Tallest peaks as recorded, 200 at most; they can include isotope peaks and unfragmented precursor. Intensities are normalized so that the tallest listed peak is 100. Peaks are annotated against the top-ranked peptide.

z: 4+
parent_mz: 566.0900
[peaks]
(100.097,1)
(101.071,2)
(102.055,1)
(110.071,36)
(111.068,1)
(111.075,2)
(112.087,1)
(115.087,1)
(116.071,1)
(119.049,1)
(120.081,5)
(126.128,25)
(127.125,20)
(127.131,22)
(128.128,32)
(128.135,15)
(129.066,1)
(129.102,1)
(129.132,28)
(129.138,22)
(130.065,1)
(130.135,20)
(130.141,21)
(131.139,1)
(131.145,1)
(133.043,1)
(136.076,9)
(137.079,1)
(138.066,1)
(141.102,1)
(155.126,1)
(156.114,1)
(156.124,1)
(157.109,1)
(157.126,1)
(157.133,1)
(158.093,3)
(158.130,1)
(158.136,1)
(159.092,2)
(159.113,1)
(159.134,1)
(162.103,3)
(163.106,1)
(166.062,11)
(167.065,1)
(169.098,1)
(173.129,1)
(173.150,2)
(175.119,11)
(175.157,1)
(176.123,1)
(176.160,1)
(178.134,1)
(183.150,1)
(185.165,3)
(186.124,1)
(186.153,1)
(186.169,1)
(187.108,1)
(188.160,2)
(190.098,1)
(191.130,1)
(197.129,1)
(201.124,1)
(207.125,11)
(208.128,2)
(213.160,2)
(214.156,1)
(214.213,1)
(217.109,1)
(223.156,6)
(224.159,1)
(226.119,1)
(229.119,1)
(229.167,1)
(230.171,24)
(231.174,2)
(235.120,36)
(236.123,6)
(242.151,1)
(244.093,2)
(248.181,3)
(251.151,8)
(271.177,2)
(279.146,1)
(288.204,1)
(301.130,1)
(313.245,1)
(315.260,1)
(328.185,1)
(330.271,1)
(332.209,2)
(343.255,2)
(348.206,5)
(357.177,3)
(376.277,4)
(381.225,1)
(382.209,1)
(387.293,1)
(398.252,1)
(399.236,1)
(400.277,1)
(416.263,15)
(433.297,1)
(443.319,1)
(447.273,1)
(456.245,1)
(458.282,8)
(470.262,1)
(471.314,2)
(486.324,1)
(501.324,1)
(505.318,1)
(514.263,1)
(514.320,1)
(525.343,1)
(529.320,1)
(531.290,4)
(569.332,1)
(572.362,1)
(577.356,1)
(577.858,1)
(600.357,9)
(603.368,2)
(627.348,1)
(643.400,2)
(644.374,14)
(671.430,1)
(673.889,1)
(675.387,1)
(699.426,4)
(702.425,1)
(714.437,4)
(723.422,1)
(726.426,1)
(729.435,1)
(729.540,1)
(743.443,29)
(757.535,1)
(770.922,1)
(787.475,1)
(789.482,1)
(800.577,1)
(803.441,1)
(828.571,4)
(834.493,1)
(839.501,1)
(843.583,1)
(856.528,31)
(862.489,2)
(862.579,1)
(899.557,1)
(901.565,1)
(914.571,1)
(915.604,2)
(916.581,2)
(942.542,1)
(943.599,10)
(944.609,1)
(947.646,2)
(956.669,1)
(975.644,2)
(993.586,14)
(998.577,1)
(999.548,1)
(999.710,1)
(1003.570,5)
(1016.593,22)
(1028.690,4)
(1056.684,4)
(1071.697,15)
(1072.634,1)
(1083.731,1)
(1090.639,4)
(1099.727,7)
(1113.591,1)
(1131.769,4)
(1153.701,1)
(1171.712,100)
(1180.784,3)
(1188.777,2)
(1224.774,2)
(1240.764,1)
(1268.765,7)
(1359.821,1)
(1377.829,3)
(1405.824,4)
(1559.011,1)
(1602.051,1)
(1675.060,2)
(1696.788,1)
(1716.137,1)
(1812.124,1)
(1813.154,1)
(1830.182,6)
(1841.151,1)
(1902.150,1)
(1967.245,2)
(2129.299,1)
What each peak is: y1 175.119, y2 288.204, y3 416.263, y4 531.290, y5 644.374, y6 743.443, y7 856.528, y8 993.586, y9 1090.639, b1 458.282, b2 529.320, b4 943.599, b5 1056.684, b6 1171.712, b7 1268.765, b8 1405.824, y1-H2O 157.109, y1-NH3 158.093, y2-NH3 271.177, y3-H2O 398.252, y3-NH3 399.236, y4-NH3 514.263, y5-NH3 627.348, y7-NH3 839.501, y9-H2O 1072.634, b6-H2O 1153.701, b6-H2O^2 577.356, a2 501.324, a4 915.604, a5 1028.690, a7 1240.764, a8 1377.829, int(AG) 129.066, int(LV-CO) 185.165, int(LD-CO) 201.124, int(PH-CO) 207.125, int(LV) 213.160, int(QL-CO) 214.156, int(HL-CO) 223.156, int(LD) 229.119, int(PH) 235.120, int(QL) 242.151, int(DQ) 244.093, int(HL) 251.151, int(VLD) 328.185, int(PHL) 348.206, int(LDQ) 357.177, int(PHLV) 447.273, int(VLDQ) 456.245, int(LDQL) 470.262, int(AGK(+229.16)) 486.324, int(GK(+229.16)LD) 643.400, int(PHLVLD) 675.387, imm. Q 101.071, imm. H 110.071, imm. R-NH3 112.087, intact tag 230.171, reporter 126.128, reporter 127.125, reporter 127.131, reporter 128.128, reporter 128.135, reporter 129.132, reporter 129.138, reporter 130.135, reporter 130.141, reporter 131.139, reporter 131.145, imm. H iso1 111.075, y1 iso1 176.123, int(LV-CO) iso1 186.169, int(PH-CO) iso1 208.128, int(HL-CO) iso1 224.159, intact tag iso1 231.174, int(PH) iso1 236.123, b6-H2O^2 iso1 577.858, b4 iso1 944.609
Interpretation: (+229.16)-K(+100.02)AGK(+229.16)LDPHLVLDQLR (highly likely, 90%)
Modified residues: a TMT 6/10/11-plex tag on the N-terminus, succinylation on K1 and a TMT 6/10/11-plex tag on K4
Chemical formula: C96[13C]8H175N25[15N]2O28
Theoretical neutral mass: 2260.3309 Da
Precursor error: -0.0 ppm
Share of listed intensity explained: 75%
Backbone bonds with an ion: 13 of 14
Protein match: Myosin-9 (MYH9, P35579)
Protein positions: 679-693
Protein's organism: Homo sapiens

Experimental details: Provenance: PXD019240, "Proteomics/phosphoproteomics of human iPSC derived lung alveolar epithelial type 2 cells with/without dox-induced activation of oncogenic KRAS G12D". Species sampled: Homo sapiens. Sample details: strain: iPSC line with NKX2-1 GFP and SFTPC tdTomato reporters; material: iPSC-derived alveolar epithelial type 2 cells; genotype: doxycycline-inducible KRAS G12D in AAVS1; extract: whole proteome; tmt mix: doxycycline vs vehicle. Protein cleavage by trypsin. For these measurements the instrument was Q Exactive HF-X. Note that fragments of known charge are reported as if singly charged.